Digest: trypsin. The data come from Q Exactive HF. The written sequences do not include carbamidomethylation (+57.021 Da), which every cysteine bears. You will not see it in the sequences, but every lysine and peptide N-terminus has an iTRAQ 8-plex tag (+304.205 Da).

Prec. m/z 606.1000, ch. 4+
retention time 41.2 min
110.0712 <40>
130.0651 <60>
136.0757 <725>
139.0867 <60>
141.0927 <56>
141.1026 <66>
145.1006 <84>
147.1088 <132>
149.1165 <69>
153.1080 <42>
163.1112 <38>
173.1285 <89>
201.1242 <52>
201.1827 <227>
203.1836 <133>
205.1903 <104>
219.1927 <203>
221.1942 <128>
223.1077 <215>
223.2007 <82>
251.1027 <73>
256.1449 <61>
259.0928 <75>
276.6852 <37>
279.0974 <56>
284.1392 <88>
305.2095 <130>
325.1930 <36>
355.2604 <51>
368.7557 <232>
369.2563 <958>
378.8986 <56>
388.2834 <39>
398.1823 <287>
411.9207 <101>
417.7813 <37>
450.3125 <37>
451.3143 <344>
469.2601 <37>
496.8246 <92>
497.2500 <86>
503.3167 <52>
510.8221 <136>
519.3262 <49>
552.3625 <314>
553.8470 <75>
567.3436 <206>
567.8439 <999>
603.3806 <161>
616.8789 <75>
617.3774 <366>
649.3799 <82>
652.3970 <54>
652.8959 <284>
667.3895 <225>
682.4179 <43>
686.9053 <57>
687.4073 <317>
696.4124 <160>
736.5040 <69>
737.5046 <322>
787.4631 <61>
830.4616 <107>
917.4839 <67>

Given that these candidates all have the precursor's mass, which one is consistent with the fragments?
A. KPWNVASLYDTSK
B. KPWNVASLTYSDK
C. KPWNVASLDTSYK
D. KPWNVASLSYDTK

The peptide is KPWNVASLSYDTK (D).

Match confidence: 99%
Fragment assignments: 567.8439 = b4++, 369.2563 = b1++, 136.0757 = imm Y, 617.3774 = b5++, 451.3143 = y1, 737.5046 = b1, 687.4073 = b7-H2O++, 552.3625 = y2, 398.1823 = PWN internal, 652.8959 = b6++, 667.3895 = y3, 223.1077 = SY-CO internal, 696.4124 = b7++, 510.8221 = b3++, 305.2095 = intact tag, 173.1285 = SL-CO internal, 284.1392 = PW internal, 497.2500 = PWNV internal, 649.3799 = y3-H2O, 251.1027 = SY internal, 917.4839 = y5, 787.4631 = b9-H2O++, 256.1449 = PW-CO internal, 279.0974 = YD internal, 201.1242 = SL internal, 417.7813 = b2++, 276.6852 = y2++, 325.1930 = y3-H2O++